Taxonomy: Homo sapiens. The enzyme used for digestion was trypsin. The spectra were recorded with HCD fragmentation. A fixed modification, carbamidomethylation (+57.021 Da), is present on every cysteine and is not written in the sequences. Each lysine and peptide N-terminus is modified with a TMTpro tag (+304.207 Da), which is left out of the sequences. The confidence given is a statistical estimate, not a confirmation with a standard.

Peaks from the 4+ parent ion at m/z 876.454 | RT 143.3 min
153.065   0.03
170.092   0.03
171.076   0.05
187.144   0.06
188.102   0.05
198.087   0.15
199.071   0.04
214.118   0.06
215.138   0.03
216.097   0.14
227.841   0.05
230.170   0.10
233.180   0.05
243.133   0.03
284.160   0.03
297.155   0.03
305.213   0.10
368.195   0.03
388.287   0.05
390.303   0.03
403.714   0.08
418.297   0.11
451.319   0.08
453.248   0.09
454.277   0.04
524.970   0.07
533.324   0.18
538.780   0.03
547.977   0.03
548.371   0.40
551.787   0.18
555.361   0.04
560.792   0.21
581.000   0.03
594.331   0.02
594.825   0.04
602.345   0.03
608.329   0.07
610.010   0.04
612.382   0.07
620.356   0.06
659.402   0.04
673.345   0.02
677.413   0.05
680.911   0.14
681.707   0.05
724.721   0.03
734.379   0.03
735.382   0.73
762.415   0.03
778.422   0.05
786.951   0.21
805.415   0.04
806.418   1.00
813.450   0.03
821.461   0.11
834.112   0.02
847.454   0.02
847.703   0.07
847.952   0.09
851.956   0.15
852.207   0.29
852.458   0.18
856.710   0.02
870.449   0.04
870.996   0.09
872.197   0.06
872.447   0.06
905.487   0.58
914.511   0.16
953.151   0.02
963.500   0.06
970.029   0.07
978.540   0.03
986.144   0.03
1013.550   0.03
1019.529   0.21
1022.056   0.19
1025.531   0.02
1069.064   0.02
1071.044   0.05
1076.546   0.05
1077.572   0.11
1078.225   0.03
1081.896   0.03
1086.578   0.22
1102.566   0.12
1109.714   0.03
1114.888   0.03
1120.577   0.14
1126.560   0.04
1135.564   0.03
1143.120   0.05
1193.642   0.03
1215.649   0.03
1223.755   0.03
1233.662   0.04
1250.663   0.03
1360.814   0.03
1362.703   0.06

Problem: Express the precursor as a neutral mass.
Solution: M = (m/z − 1.00728) × 4 = 3501.787 Da.

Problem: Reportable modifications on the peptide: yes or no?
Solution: Yes - phosphorylation on S15.

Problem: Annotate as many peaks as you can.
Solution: 187.144 (TI-CO internal), 188.102 (NT-CO internal), 198.087 (NT-H2O internal), 214.118 (VN internal), 215.138 (TI internal), 216.097 (NT internal), 243.133 (IE internal), 305.213 (tag ion), 390.303 (a1), 418.297 (b1), 451.319 (y1), 454.277 (y6+++), 524.970 (y8+++), 533.324 (b2), 548.371 (y2), 555.361 (y4++), 602.345 (b3-H2O), 612.382 (y5++), 620.356 (b3), 659.402 (y3-H2O), 677.413 (y3), 680.911 (y6++), 735.382 (b4), 778.422 (a5), 786.951 (y8++), 806.418 (b5), 813.450 (HNKE internal), 821.461 (y9-H3PO4++), 851.956 (p-H3PO4++++), 852.207 (p-H3PO4++++ iso1), 852.458 (p-H3PO4++++ iso2), 870.449 (y9++), 870.996 (y10-H3PO4++), 872.197 (p-NH3++++), 872.447 (p-NH3++++ iso1), 905.487 (b6), 914.511 (y11-H3PO4++), 963.500 (y11++), 978.540 (y12-H3PO4++), 1019.529 (b7), 1022.056 (y13-H3PO4++), 1025.531 (PDHNKE internal), 1071.044 (y13++), 1086.578 (y14-H3PO4++), 1102.566 (b8-H2O), 1109.714 (y4), 1120.577 (b8), 1126.560 (y14-H2O++), 1135.564 (y14++), 1143.120 (y15-H3PO4++), 1193.642 (y16-H3PO4++), 1215.649 (b9-H2O), 1223.755 (y5), 1233.662 (b9), 1250.663 (y17-H3PO4++), 1360.814 (y6), 1362.703 (b10)

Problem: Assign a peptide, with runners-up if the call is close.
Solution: LDSDAVNTIESQSVS(+79.97)PDHNKEPK - 0.99

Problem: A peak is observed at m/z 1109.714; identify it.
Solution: mz=1109.714; ion=y4; description=the last 4 residues (KEPK), charge 1+

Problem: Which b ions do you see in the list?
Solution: b1, b2, b3, b4, b5, b6, b7, b8, b9 and b10.

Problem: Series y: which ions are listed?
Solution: y1, y2, y3, y4, y5, y6, y8, y9, y11, y13 and y14.

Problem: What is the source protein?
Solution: tRNA dimethylallyltransferase (TRIT1, Q9H3H1), residues 429 to 451.